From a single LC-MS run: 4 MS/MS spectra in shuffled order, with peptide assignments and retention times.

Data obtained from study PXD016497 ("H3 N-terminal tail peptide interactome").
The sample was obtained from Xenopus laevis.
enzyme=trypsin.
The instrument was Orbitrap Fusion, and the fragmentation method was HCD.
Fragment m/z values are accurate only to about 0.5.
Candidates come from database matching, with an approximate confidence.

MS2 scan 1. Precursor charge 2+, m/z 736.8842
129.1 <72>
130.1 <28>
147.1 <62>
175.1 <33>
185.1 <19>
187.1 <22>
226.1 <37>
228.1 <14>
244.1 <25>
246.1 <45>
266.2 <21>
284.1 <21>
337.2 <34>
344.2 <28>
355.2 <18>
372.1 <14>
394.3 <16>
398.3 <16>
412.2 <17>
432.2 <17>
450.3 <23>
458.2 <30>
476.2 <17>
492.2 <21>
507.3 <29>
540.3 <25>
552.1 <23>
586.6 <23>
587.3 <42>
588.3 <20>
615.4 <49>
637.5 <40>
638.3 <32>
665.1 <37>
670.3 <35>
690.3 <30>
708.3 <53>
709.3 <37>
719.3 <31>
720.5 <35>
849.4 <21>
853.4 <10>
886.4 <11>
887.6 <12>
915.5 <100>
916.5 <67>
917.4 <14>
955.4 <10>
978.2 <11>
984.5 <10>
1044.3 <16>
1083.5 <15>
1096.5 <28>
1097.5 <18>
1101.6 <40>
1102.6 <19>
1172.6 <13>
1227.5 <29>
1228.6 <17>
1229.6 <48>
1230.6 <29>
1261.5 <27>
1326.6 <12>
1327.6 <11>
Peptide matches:
- GSVGAGEPKCPLMVK	secure, 99%
Peaks accounted for: 147.1 -> y1, 246.1 -> y2, 587.3 -> y5, 690.3 -> y6, 915.5 -> y8, 458.2 -> y8++, 1101.6 -> y10, 1172.6 -> y11, 1229.6 -> y12, 615.4 -> y12++, 665.1 -> y13++, 708.3 -> y14++, 244.1 -> b3, 372.1 -> b5, 886.4 -> b10, 492.2 -> b11++, 1096.5 -> b12, 1227.5 -> b13, 1326.6 -> b14, 129.1 -> y1-H2O, 228.1 -> y2-H2O, 1083.5 -> y10-H2O, 226.1 -> b3-H2O, 284.1 -> b4-NH3, 344.2 -> a5, 955.4 -> a11, 588.3 -> y5 isotope, 916.5 -> y8 isotope, 1097.5 -> b12 isotope, 1102.6 -> y10 isotope, 1228.6 -> b13 isotope, 1230.6 -> y12 isotope, 1327.6 -> b14 isotope
Recorded at 31.6 min

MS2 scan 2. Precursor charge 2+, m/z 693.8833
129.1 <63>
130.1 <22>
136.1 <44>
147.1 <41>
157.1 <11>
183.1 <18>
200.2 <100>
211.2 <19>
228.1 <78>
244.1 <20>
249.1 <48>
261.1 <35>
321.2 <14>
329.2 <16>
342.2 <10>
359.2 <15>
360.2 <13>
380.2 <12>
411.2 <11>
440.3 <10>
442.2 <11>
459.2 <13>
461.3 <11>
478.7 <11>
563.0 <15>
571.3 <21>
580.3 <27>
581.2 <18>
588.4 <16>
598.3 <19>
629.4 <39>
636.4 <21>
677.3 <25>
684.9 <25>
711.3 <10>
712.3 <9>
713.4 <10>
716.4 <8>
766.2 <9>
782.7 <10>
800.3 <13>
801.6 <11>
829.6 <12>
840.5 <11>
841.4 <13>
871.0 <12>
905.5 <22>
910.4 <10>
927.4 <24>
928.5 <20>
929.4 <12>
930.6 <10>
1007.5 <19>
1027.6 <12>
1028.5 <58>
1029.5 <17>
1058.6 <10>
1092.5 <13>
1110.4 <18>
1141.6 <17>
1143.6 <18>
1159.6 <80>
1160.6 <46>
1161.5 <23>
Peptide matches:
- VQTNDLKEVVNK	secure, 99%
Peaks accounted for: 147.1 -> y1, 261.1 -> y2, 360.2 -> y3, 459.2 -> y4, 588.4 -> y5, 716.4 -> y6, 829.6 -> y7, 1058.6 -> y9, 1159.6 -> y10, 580.3 -> y10++, 228.1 -> b2, 329.2 -> b3, 1027.6 -> b9, 129.1 -> y1-H2O, 244.1 -> y2-NH3, 342.2 -> y3-H2O, 442.2 -> y4-NH3, 927.4 -> y8-NH3, 1141.6 -> y10-H2O, 211.2 -> b2-NH3, 910.4 -> b8-H2O, 200.2 -> a2, 571.3 -> y5-NH3 or y10-H2O++, 684.9 -> parent-H2O++, 1160.6 -> y10 isotope
Recorded at 18.2 min

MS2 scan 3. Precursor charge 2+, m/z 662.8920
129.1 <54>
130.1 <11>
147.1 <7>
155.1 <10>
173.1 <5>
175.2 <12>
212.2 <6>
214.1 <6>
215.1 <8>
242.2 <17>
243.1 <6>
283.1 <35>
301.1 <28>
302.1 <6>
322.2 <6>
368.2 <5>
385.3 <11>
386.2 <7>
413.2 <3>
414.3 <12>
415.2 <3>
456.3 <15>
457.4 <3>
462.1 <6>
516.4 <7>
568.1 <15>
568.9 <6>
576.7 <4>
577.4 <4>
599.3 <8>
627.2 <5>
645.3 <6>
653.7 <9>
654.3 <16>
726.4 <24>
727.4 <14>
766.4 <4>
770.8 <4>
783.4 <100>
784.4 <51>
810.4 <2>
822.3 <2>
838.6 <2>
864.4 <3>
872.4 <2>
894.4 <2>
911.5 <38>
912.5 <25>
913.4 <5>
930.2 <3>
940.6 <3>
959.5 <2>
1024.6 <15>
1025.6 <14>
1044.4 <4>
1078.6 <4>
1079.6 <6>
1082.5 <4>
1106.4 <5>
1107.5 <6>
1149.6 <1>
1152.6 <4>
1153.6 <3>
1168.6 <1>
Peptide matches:
- ATQLKGPIMPIR	secure, 99%
Peaks accounted for: 175.2 -> y1, 385.3 -> y3, 516.4 -> y4, 726.4 -> y6, 783.4 -> y7, 911.5 -> y8, 456.3 -> y8++, 1024.6 -> y9, 1152.6 -> y10, 173.1 -> b2, 301.1 -> b3, 414.3 -> b4, 599.3 -> b6, 940.6 -> b9, 368.2 -> y3-NH3, 766.4 -> y7-NH3, 894.4 -> y8-NH3, 155.1 -> b2-H2O, 283.1 -> b3-H2O, 653.7 -> parent-H2O++, 415.2 -> b4 isotope, 727.4 -> y6 isotope, 784.4 -> y7 isotope, 912.5 -> y8 isotope
Recorded at 43.8 min

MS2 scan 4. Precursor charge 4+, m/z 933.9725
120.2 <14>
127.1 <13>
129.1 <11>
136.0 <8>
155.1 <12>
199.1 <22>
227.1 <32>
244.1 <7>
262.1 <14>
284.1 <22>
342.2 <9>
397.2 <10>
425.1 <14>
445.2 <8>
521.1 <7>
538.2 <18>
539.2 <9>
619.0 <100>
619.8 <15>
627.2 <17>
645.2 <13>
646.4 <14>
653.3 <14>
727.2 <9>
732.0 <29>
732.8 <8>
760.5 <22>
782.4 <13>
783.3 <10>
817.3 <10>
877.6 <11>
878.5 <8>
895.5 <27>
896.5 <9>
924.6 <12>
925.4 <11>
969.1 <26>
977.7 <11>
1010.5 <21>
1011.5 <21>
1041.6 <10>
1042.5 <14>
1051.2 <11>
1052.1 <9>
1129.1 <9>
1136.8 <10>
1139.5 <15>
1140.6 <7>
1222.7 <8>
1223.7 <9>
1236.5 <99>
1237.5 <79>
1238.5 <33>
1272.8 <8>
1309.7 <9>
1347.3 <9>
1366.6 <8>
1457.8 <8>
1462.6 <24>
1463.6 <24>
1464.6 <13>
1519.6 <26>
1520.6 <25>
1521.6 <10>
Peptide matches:
- GSGQDEAPSLVSSRPLTALSFLGPEPEDLEDLYSR	probable, 90%
Peaks accounted for: 262.1 -> y2, 425.1 -> y3, 538.2 -> y4, 653.3 -> y5, 782.4 -> y6, 895.5 -> y7, 1010.5 -> y8, 1139.5 -> y9, 1236.5 -> y10, 619.0 -> y10++, 1462.6 -> y12, 732.0 -> y12++, 1519.6 -> y13, 760.5 -> y13++, 445.2 -> b5, 645.2 -> b7, 877.6 -> b18++, 977.7 -> b20++, 1051.2 -> b21++, 244.1 -> y2-H2O, 127.1 -> b2-H2O, 627.2 -> b7-H2O, 136.0 -> Imm-Y, 896.5 -> y7 isotope, 1140.6 -> y9 isotope, 1237.5 -> y10 isotope, 1463.6 -> y12 isotope, 1520.6 -> y13 isotope
Recorded at 108.1 min